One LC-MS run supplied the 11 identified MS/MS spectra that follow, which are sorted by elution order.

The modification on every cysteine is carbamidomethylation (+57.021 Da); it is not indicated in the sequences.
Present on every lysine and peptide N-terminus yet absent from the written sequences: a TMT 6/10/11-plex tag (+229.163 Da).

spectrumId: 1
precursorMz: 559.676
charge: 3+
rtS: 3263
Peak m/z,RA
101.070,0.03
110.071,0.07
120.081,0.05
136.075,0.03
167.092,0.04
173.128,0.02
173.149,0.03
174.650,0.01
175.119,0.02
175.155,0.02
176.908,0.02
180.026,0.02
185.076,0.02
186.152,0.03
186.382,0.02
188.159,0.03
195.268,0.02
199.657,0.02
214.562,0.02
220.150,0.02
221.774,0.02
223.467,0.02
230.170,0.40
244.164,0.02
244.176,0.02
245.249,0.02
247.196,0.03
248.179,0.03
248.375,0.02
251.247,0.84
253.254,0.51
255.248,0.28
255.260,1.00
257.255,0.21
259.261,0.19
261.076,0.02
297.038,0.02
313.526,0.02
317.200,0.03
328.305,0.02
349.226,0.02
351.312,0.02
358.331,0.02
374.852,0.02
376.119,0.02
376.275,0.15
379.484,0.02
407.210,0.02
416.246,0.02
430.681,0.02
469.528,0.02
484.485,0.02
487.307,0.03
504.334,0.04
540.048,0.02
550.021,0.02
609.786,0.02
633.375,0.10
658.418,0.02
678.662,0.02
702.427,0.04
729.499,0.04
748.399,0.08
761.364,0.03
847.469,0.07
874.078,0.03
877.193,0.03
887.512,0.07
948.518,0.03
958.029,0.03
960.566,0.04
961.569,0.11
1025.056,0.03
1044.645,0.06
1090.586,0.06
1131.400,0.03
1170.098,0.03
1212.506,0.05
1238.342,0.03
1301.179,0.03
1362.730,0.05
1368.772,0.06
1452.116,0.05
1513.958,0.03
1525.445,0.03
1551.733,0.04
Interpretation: KAATVDEQK (prob. 90%)
Calculated mass: 1676.0077 Da; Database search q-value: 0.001
Fragment annotation: cleaved tag (230.170); y1 (376.275); y3 (633.375); y4 (748.399); y5 (847.469); b6 (1044.645); y8 (1090.586); b3 (729.499); y2 (504.334); y2-NH3 (487.307); y6 (948.518); immonium Q (101.070)

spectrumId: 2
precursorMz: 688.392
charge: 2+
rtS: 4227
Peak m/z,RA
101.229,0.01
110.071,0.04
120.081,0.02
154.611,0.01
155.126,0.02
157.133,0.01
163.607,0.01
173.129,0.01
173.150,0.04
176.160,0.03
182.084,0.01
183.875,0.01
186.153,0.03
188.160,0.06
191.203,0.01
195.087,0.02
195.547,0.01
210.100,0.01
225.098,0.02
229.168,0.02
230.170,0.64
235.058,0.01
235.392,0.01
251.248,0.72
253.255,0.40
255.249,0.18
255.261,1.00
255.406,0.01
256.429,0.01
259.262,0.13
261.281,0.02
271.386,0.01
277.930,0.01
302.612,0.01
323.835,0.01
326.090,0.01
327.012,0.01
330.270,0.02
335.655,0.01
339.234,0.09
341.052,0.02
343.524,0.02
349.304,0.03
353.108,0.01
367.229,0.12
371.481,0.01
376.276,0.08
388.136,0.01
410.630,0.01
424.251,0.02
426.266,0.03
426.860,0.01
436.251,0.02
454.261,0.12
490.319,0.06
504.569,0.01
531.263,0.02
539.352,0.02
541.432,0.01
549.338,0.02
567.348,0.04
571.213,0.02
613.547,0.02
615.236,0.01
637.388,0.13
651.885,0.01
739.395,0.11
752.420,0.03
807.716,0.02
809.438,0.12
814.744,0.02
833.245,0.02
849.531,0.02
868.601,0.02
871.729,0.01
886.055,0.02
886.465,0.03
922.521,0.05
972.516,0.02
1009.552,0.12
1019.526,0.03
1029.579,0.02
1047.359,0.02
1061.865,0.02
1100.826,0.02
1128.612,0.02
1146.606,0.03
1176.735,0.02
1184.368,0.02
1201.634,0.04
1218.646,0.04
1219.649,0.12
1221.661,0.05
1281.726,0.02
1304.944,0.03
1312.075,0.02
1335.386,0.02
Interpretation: HSIGDFNK (prob. 99%)
Calculated mass: 1374.7661 Da; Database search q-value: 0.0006
Fragment annotation: cleaved tag (230.170); y3 (637.388); b1 (367.229); y5 (809.438); b2 (454.261); y7 (1009.552); b5 (739.395); a1 (339.234); y1 (376.276); y2 (490.319); y6 (922.521); immonium H (110.071); b3 (567.348); y4 (752.420); a2 (426.266); b6 (886.465); b2-H2O (436.251); a3 (539.352); immonium F (120.081); b3-H2O (549.338)

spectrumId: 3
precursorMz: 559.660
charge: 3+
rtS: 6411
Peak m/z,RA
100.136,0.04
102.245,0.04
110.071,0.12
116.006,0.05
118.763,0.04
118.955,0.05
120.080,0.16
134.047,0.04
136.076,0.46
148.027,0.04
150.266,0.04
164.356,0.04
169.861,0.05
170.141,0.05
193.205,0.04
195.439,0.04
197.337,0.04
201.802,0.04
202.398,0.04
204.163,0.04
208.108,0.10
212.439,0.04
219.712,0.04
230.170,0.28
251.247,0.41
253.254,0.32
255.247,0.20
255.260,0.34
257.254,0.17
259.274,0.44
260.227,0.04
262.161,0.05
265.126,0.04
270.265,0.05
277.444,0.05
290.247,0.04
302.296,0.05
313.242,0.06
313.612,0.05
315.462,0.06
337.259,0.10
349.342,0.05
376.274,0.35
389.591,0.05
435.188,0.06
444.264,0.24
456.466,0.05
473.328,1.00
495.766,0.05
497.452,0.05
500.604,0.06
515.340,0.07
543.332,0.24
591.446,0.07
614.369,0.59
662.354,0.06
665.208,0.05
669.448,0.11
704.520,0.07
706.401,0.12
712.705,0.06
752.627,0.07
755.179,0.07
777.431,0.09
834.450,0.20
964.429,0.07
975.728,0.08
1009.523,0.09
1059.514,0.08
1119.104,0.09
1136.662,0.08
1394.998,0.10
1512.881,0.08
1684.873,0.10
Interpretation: VDVAYGSSPVPK (prob. 99%)
Calculated mass: 1675.9551 Da; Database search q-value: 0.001
Fragment annotation: y2 (473.328); b4 (614.369); immonium Y (136.076); y1 (376.274); cleaved tag (230.170); b3 (543.332); b2 (444.264); b6 (834.450); y4 (669.448); b5 (777.431); a3 (515.340)

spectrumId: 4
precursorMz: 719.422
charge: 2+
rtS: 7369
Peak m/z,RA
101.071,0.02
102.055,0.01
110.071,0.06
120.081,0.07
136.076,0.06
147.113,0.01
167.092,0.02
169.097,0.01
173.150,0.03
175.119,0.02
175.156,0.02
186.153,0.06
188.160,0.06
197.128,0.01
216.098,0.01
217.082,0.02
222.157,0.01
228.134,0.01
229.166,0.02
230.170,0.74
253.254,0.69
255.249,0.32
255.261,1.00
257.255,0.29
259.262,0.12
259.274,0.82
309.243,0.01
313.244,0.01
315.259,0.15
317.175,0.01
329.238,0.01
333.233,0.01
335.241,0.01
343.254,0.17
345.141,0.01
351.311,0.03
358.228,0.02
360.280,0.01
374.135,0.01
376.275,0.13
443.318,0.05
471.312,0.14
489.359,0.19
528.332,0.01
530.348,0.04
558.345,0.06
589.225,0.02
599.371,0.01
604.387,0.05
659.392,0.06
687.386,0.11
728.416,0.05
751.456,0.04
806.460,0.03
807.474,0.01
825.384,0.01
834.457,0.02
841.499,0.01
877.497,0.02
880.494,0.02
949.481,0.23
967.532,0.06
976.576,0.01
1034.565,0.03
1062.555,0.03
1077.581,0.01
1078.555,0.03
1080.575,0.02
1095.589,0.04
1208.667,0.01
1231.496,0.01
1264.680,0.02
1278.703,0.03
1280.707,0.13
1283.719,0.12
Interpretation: LQSEFDLK (prob. 99%)
Calculated mass: 1436.8281 Da; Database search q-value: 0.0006
Fragment annotation: cleaved tag (230.170); b6 (949.481); y2 (489.359); b1 (343.254); a1 (315.259); b2 (471.312); y1 (376.275); b4 (687.386); immonium F (120.081); b3 (558.345); y6 (967.532); a4 (659.392); a2 (443.318); y3 (604.387); a3 (530.348); y4 (751.456); y7 (1095.589); y7-NH3 (1078.555); a5 (806.460); b5 (834.457); immonium Q (101.071); y5 (880.494); immonium E (102.055); internal-QSE (345.141); y7-H2O (1077.581)

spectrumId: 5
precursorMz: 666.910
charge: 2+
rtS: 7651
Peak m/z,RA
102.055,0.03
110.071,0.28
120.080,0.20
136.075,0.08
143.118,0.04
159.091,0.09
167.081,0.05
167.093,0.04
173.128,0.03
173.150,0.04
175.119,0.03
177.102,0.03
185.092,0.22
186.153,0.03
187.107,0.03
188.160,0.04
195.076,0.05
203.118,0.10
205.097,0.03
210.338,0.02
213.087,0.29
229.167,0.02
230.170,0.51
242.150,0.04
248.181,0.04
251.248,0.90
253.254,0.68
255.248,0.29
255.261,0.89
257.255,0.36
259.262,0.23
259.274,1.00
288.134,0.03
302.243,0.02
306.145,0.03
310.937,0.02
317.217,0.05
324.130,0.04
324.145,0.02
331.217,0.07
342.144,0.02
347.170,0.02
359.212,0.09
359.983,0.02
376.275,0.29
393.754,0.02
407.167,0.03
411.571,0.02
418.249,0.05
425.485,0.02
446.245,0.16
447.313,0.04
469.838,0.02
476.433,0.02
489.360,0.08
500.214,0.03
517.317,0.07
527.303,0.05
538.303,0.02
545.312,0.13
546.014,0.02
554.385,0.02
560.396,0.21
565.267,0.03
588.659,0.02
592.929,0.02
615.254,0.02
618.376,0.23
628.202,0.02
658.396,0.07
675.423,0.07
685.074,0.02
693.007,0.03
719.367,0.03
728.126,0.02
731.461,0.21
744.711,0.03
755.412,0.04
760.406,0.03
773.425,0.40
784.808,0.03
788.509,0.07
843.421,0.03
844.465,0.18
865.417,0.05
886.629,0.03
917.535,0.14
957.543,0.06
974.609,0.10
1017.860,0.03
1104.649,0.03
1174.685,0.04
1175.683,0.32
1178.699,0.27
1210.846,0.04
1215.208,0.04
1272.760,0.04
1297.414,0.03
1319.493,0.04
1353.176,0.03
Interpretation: ESVLDALK (prob. 99%)
Calculated mass: 1331.8066 Da; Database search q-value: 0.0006
Fragment annotation: cleaved tag (230.170); b5 (773.425); y1 (376.275); y3 (560.396); b6 (844.465); b2 (446.245); b3 (545.312); y7 (974.609); b1 (359.212); y2 (489.360); b4 (658.396); a1 (331.217); a3 (517.317); y5 (788.509); y4 (675.423); b7 (957.543); a2 (418.249); b3-H2O (527.303); b5-H2O (755.412); immonium E (102.055)

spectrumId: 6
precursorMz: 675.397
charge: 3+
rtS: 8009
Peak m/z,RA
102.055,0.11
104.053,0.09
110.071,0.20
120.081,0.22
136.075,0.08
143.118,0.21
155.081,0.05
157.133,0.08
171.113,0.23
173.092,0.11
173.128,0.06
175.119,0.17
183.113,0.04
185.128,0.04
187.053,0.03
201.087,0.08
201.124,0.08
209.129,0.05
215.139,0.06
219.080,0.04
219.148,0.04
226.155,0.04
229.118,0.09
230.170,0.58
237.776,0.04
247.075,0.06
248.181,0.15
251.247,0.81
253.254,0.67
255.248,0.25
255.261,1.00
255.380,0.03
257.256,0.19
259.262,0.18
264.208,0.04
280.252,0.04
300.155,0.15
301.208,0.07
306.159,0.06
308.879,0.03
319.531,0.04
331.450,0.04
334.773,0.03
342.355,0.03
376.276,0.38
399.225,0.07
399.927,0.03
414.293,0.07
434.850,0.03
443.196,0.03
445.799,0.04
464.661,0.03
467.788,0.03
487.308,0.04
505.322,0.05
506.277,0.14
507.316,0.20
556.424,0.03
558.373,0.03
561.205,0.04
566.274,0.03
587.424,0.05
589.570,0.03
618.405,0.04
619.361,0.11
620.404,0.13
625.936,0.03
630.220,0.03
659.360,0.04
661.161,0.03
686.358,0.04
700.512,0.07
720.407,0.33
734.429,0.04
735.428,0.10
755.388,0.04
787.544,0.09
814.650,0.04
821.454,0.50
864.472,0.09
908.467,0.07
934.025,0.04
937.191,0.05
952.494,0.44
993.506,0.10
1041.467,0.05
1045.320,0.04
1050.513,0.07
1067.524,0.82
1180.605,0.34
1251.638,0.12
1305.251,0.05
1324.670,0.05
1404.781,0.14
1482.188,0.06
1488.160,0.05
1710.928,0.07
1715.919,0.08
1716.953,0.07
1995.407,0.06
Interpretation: KISMLEEDIMK (prob. 90%)
Calculated mass: 2023.1666 Da; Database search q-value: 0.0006
Fragment annotation: cleaved tag (230.170); y1 (376.276); y2 (507.316); b8 (1404.781); y3 (620.404); immonium E (102.055); y6 (993.506); y4 (735.428); b3 (787.544); y5 (864.472); immonium M (104.053); b2 (700.512); b1 (587.424); y9 (1324.670)

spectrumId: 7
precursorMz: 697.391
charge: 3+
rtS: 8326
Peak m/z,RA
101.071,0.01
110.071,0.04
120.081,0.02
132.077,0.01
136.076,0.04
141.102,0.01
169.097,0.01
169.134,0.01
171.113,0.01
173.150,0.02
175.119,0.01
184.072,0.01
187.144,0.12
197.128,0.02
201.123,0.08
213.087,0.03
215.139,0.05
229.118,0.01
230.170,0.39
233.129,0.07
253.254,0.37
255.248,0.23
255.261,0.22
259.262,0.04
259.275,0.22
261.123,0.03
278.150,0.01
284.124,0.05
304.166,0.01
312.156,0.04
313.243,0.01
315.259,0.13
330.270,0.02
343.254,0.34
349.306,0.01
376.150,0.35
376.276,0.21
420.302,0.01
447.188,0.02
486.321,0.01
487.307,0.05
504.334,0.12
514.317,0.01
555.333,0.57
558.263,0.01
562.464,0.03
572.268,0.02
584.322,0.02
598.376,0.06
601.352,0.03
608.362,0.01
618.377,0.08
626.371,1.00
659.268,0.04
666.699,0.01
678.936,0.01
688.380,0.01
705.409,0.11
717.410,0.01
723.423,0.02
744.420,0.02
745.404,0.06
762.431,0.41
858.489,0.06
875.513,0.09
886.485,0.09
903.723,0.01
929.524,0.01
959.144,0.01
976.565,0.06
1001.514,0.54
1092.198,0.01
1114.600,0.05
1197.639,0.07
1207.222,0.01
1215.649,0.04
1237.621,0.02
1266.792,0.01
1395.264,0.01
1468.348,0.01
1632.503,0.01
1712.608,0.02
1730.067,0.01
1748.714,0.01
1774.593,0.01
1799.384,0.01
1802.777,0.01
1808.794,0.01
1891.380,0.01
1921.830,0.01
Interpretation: LPDAPYDITIGSNQK (prob. 99%)
Calculated mass: 2089.1461 Da; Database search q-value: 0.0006
Fragment annotation: b4 (626.371); b3 (555.333); b7 (1001.514); y5 (762.431); cleaved tag (230.170); internal-PYD (376.150); b1 (343.254); y1 (376.276); a1 (315.259); y2 (504.334); internal-IT-CO (187.144); y4 (705.409); y6 (875.513); b6 (886.485); y3 (618.377); internal-DI-CO (201.123); internal-PY-CO (233.129); b9-H2O (1197.639); y6-NH3 (858.489); a4 (598.376); y7 (976.565); y5-NH3 (745.404); b8 (1114.600); internal-IT (215.139); internal-PDA (284.124); y2-NH3 (487.307); internal-PDAPYD (659.268); b9 (1215.649); immonium Y (136.076); internal-PY (261.123); internal-PD (213.087); y3-NH3 (601.352); y5-H2O (744.420); internal-DAPY (447.188); internal-IT-H2O (197.128); b5 (723.423); y2-H2O (486.321); immonium Q (101.071); b4-H2O (608.362); internal-IG (171.113); y4-NH3 (688.380); internal-DI (229.118); internal-AP-CO (141.102); internal-AP (169.097)

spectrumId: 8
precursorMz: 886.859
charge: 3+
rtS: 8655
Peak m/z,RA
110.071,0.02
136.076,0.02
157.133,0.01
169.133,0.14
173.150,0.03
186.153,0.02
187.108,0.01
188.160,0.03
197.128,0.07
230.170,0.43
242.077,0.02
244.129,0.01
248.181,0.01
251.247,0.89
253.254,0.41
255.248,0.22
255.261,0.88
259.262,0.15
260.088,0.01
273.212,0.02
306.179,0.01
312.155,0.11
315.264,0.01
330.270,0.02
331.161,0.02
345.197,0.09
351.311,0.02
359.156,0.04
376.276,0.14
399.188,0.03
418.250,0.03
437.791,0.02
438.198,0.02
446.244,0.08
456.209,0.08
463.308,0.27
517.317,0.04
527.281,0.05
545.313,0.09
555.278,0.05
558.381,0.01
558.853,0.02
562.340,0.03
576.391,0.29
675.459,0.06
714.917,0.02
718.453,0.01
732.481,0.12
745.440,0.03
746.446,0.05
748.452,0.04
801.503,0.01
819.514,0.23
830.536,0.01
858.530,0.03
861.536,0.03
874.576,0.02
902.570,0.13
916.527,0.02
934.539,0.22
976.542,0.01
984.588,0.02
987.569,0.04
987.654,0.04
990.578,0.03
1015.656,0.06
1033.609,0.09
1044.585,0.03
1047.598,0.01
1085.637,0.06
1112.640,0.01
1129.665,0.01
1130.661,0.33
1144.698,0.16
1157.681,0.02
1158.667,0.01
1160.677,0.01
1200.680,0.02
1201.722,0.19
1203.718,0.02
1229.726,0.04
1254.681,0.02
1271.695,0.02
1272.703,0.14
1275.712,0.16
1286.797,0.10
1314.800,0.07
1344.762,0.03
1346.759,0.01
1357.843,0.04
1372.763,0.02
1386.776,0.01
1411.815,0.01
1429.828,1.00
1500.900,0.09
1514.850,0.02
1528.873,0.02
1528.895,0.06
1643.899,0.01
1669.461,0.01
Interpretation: DTVKLEGIDVPVDSGVLSK (prob. 99%)
Calculated mass: 2657.5460 Da; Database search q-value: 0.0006
Fragment annotation: b9 (1429.828); cleaved tag (230.170); y9 (1130.661); y3 (576.391); y2 (463.308); y6 (819.514); y7 (934.539); b7 (1201.722); b6 (1144.698); internal-VP-CO (169.133); y1 (376.276); b4 (902.570); y5 (732.481); internal-DVP (312.155); b3 (545.313); b1 (345.197); a10 (1500.900); y8 (1033.609); b2 (446.244); internal-PVDSG (456.209); internal-VP (197.128); b8 (1314.800); b10 (1528.895); y4 (675.459); b5 (1015.656); internal-PVDSGV (555.278); a5 (987.654); y10 (1229.726); internal-VDSG (359.156); y11 (1344.762); a2 (418.250); internal-PVDS (399.188); a4 (874.576); internal-DSG-H2O (242.077); y18²⁺ (1157.681); y13 (1514.850); y7-H2O (916.527); y3-H2O (558.381); internal-DSG (260.088); b9-H2O (1411.815); y6-H2O (801.503); y14 (1643.899); y9-H2O (1112.640); internal-SGV (244.129)

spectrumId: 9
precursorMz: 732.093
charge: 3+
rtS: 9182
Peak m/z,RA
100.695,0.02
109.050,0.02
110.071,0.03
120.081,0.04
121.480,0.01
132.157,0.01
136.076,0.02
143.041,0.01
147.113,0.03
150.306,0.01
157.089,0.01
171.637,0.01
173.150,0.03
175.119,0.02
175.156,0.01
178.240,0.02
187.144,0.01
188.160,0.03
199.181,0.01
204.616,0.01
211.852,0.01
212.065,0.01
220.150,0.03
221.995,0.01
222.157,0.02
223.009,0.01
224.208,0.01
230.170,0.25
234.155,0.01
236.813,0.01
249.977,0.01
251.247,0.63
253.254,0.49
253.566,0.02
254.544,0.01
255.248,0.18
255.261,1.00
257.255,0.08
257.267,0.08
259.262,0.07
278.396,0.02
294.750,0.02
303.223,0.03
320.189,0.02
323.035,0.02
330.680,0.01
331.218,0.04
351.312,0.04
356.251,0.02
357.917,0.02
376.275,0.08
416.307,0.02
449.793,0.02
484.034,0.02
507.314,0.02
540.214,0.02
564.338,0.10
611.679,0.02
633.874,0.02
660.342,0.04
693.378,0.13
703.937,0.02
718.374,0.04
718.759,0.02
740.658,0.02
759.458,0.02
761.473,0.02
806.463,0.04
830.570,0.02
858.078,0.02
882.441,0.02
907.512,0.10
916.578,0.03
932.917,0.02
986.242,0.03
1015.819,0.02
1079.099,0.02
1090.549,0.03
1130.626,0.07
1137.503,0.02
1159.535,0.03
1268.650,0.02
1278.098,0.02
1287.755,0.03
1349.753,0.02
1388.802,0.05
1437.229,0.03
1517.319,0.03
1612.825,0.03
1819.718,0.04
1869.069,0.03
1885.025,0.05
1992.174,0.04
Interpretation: TLKDELETIEGMK (prob. 90%)
Calculated mass: 2193.2535 Da; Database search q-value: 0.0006
Fragment annotation: cleaved tag (230.170); y4 (693.378); y3 (564.338); y6 (907.512); y1 (376.275); b8 (1388.802); b1 (331.218); y5 (806.463); a1 (303.223); b4 (916.578); b7 (1287.755); a2 (416.307); y2 (507.314); b4-H2O²⁺ (449.793)

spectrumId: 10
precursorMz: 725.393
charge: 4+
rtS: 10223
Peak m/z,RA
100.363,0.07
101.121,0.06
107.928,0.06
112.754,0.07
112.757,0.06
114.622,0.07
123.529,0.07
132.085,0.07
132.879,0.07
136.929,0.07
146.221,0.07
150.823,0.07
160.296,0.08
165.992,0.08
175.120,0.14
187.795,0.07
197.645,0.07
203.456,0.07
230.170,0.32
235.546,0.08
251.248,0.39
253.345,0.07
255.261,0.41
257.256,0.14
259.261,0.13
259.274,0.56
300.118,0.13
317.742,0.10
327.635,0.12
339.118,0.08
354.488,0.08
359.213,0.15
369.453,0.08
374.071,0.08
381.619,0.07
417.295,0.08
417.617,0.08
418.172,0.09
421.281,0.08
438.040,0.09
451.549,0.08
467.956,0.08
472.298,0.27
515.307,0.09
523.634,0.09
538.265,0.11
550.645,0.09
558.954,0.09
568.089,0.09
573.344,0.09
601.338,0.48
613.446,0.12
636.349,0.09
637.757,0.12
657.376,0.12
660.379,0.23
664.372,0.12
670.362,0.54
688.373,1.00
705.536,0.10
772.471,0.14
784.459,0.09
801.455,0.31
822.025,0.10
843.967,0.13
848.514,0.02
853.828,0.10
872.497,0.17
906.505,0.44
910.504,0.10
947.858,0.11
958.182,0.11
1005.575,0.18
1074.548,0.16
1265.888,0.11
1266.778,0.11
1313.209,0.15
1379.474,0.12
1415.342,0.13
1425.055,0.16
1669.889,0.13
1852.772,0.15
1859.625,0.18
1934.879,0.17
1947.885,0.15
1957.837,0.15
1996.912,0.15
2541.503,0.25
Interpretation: ELESIASDPSDKYVLEVLNYR (prob. 99%)
Calculated mass: 2897.5428 Da; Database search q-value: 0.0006
Fragment annotation: b4 (688.373); b4-H2O (670.362); b3 (601.338); y7 (906.505); cleaved tag (230.170); b5 (801.455); b2 (472.298); a4 (660.379); y8 (1005.575); b6 (872.497); b8 (1074.548); b1 (359.213); y1 (175.120); internal-SDP (300.118); y5 (664.372); internal-PSDK (657.376); a3 (573.344)

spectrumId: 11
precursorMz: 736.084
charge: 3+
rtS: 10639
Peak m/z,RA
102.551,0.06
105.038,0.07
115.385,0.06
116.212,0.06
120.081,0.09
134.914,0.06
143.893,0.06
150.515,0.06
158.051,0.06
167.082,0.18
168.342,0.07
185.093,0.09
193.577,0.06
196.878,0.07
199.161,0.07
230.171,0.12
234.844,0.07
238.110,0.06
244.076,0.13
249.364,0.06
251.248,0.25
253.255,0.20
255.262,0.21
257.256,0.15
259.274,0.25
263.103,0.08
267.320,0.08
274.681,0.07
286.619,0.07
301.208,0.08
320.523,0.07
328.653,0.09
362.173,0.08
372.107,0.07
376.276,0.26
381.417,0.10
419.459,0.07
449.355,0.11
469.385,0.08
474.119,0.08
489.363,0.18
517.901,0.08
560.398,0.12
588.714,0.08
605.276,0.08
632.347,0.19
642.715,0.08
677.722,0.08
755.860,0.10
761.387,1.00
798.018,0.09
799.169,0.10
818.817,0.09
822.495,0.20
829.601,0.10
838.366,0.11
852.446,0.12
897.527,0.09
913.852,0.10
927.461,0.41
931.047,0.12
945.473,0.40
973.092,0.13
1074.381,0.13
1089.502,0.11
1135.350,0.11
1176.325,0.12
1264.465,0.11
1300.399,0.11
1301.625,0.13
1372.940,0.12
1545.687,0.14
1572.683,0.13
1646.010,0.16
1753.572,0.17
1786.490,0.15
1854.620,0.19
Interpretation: ATETEPSVAAVVFDAIK (prob. 99%)
Calculated mass: 2205.2298 Da; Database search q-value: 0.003
Fragment annotation: b5 (761.387); b7-H2O (927.461); b7 (945.473); y1 (376.276); y5 (822.495); b4 (632.347); y2 (489.363); cleaved tag (230.171); y3 (560.398); immonium F (120.081); internal-VFD (362.173); b1 (301.208)

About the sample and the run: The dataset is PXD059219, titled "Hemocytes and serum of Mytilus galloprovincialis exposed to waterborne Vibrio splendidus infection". Taxonomy: Mytilus galloprovincialis. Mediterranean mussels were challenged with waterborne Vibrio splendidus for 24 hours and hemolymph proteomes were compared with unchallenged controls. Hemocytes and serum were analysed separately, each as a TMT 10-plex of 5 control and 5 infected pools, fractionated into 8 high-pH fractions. Enzymatic digestion was performed using trypsin. These spectra were measured on LTQ Orbitrap Elite.